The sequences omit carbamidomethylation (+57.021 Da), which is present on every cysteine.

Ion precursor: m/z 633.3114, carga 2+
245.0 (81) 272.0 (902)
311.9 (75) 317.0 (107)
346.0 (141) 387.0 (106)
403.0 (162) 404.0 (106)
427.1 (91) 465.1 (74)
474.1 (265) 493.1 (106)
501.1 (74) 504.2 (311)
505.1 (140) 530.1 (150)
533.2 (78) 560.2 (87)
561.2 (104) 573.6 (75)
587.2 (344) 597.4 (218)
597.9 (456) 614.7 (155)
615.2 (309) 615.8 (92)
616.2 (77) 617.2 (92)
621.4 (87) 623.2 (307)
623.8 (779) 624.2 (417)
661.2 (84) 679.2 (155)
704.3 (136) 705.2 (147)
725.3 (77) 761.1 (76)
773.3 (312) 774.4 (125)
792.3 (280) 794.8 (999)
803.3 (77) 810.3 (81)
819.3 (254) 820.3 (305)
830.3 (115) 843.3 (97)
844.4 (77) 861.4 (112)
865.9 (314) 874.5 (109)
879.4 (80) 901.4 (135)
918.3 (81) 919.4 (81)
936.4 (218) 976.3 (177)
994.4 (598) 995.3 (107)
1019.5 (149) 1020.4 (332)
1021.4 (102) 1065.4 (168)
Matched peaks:
272.0 → y2 +PR
387.0 → y3 +D
474.1 → y4 +S
587.2 → y5 +I
773.3 → y6 +W
936.4 → y7 +Y
1065.4 → y8 +E
533.2 → y8++
493.1 → b4
679.2 → b5 +W
792.3 → b6 +I
879.4 → b7 +S
994.4 → b8 +D
918.3 → y7-H2O
311.9 → b3-H2O
661.2 → b5-H2O
861.4 → b7-H2O
976.3 → b8-H2O
465.1 → a4
624.2 → precursor-H2O++
774.4 → y6 isotope
995.3 → b8 isotope
Putative peptide: VTEYWISDPR
Confidence: 0.99
Mods: none
Formula: C58H84N14O18
Precursor mass error: -0.4 ppm
Observed mass: 1264.608 Da

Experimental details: The specimen is from Rhizobium cf. leguminosarum. Recorded for this sample: material: whole cell lysate; treatment: sulfoquinovose. For digestion, trypsin was used. The spectra come from LTQ Orbitrap Elite, and fragmentation was by CID. MS2 resolution: low (0.5 m/z tolerance).